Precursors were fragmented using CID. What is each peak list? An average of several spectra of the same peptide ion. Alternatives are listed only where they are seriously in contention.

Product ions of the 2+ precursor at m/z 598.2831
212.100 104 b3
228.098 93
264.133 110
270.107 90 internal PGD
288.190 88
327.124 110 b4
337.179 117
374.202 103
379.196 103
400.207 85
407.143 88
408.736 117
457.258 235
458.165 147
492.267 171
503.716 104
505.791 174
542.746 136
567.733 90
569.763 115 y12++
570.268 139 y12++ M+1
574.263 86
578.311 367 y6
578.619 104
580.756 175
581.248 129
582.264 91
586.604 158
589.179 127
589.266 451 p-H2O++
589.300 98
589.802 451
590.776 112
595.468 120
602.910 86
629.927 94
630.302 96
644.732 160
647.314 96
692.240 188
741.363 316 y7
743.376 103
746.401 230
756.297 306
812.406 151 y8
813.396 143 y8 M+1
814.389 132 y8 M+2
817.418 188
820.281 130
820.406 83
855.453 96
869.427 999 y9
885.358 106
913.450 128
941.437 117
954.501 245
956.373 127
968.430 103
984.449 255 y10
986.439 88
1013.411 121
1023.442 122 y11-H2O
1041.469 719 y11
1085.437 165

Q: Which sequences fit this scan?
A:
* GPGDGAYSGSTVK: 99%

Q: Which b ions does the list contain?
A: b3 and b4.